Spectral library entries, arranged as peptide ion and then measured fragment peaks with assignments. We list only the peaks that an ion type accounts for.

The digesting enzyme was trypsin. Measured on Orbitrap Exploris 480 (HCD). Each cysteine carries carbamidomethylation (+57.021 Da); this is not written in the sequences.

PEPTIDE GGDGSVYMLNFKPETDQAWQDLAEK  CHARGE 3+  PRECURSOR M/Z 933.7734
120.080 [459] "imm(F)"
129.101 [887] "y1-H2O+"
136.074 [526] "imm(Y)"
147.111 [378] "y1+"
159.091 [234] "imm(W)"
230.076 [149] "b3+"
276.159 [267] "y2+"
347.187 [173] "y3+"
356.117 [177] "b5-H2O+"
359.172 [159] "internal MLN"
374.126 [176] "b5+"
455.182 [227] "b6-H2O+"
575.297 [155] "y5+"
703.348 [158] "y6+"
889.428 [305] "y7+"
960.456 [238] "y16++"
1164.049 [218] "y19++"
1304.601 [178] "y11+"
1512.689 [160] "y13-H2O+"
1530.699 [999] "y13+"
Chance of being right: 0.98

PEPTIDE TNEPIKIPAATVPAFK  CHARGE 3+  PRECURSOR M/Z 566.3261
120.080 [270] "imm(F)"
129.101 [730] "y1-H2O+"
130.085 [100] "y1-NH3+"
141.101 [151] "internal PA-CO"
147.112 [201] "y1+"
169.096 [307] "internal PA"
173.127 [82] "internal TV-CO"
183.148 [196] "internal PI-CO"
188.102 [83] "a2+"
199.069 [131] "b2-NH3+"
201.121 [57] "internal TV"
211.142 [142] "internal PI"
216.096 [593] "b2+"
231.638 [51] "y4++"
240.132 [88] "internal PAA"
242.184 [102] "internal IK"
244.091 [69] "internal NE"
294.179 [266] "y2+"
316.162 [107] "internal PAF"
328.110 [79] "b3-NH3+"
339.237 [271] "internal PIK"
341.179 [54] "internal PAAT"
345.137 [176] "b3+"
365.211 [47] "y3+"
425.163 [69] "b4-NH3+"
440.248 [65] "internal PAATV"
451.257 [188] "y9++"
452.321 [177] "internal PIKI"
462.267 [999] "y4+"
555.273 [56] "b5+"
561.335 [98] "y5+"
662.381 [142] "y6+"
733.417 [221] "y7+"
779.428 [126] "b7-NH3+"
796.445 [131] "b7+"
804.454 [161] "y8+"
883.499 [64] "y9-H2O+"
884.483 [133] "y9-NH3+"
901.506 [534] "y9+"
1014.593 [70] "y10+"
Chance of being right: 0.99

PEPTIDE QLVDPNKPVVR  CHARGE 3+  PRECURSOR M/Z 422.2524
158.092 [122] "y1-NH3+"
175.119 [777] "y1+"
214.155 [131] "a2+"
224.139 [162] "b2-H2O+"
396.740 [142] "y7-NH3++"
438.236 [345] "b4-H2O+"
470.308 [999] "y4+"
598.402 [193] "y5+"
712.444 [158] "y6+"
Chance of being right: 0.99

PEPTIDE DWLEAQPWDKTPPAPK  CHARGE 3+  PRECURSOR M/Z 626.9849
129.102 [299] "y1-H2O+"
130.085 [63] "y1-NH3+"
147.112 [173] "y1+"
159.091 [155] "imm(W)"
183.076 [97] "internal EA-H2O"
200.102 [129] "internal AQ"
201.086 [43] "internal EA"
215.138 [166] "internal LE-CO"
226.154 [87] "y2-H2O+"
243.133 [307] "internal LE"
244.164 [502] "y2+"
256.144 [56] "internal PW-CO"
274.117 [999] "a2+"
284.101 [221] "b2-H2O+"
284.137 [50] "internal PW"
302.112 [615] "b2+"
311.131 [63] "internal EAQ-H2O"
314.169 [122] "internal LEA"
329.144 [67] "internal EAQ"
399.163 [79] "internal PWD"
412.252 [54] "y4+"
415.198 [46] "b3+"
442.225 [48] "internal LEAQ"
509.305 [519] "y5+"
527.256 [73] "internal PWDK"
568.805 [397] "y10++"
610.358 [90] "y6+"
623.828 [67] "y11-H2O++"
624.323 [126] "y11-NH3++"
732.872 [102] "y13++"
789.418 [94] "y14++"
853.473 [147] "y8+"
1039.553 [96] "y9+"
1136.602 [618] "y10+"
Chance of being right: 0.99